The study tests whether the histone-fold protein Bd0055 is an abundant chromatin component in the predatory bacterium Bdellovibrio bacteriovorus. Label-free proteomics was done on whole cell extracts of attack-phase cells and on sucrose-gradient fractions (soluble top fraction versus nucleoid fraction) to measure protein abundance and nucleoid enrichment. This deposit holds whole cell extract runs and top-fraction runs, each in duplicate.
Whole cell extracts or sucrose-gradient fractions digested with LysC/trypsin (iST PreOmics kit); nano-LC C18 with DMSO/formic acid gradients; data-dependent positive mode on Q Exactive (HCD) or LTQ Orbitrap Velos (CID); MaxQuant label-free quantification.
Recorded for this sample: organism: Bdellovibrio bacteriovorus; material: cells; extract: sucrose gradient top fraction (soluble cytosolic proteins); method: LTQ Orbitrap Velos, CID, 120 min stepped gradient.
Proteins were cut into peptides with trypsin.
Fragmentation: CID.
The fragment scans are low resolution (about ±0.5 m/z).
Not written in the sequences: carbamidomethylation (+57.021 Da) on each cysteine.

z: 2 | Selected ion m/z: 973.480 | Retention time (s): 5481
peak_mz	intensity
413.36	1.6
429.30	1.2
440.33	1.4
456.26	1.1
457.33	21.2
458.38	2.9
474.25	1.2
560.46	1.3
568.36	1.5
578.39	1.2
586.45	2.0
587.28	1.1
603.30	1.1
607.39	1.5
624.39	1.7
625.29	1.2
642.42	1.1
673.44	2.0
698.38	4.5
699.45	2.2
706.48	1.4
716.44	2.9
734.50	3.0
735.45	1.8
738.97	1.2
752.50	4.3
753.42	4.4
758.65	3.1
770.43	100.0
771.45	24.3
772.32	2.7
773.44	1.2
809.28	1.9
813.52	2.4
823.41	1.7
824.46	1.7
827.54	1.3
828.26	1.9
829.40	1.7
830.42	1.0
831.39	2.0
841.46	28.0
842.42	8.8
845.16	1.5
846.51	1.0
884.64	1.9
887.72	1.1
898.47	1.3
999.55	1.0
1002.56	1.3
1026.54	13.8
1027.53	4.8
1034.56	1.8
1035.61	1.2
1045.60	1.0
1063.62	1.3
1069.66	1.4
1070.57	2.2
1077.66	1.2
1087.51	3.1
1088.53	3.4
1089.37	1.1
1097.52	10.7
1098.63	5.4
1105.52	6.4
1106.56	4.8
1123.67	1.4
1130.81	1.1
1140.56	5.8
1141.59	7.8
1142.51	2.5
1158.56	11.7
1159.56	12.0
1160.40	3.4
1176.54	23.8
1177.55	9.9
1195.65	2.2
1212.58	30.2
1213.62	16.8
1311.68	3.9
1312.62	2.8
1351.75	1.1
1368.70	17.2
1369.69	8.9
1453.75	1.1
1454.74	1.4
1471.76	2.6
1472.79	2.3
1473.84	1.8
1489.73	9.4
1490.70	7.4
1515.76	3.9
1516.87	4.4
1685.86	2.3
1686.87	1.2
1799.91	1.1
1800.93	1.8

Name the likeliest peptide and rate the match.
LESTFGVDANAAPSEPVNK (secure)

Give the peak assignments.
y4: 457.33
y4 iso1: 458.38
y6: 673.44
b7-H2O: 716.44
b7: 734.50
b7 iso1: 735.45
y7-H2O: 752.50
y7-NH3: 753.42
y15(2+): 758.65
y7: 770.43
y7 iso1: 771.45
y8: 841.46
y8 iso1: 842.42
y10: 1026.54
y10 iso1: 1027.53
b11-H2O: 1087.51
b11-NH3: 1088.53
b11-NH3 iso1: 1089.37
y11: 1097.52
y11 iso1: 1098.63
b11: 1105.52
b11 iso1: 1106.56
b12-H2O: 1158.56
b12-NH3: 1159.56
b12-NH3 iso1: 1160.40
b12: 1176.54
b12 iso1: 1177.55
y12-NH3: 1195.65
y12: 1212.58
y12 iso1: 1213.62
y13: 1311.68
y13 iso1: 1312.62
y14: 1368.70
y14 iso1: 1369.69
b15-H2O: 1471.76
b15: 1489.73
b15 iso1: 1490.70
y15: 1515.76
y15 iso1: 1516.87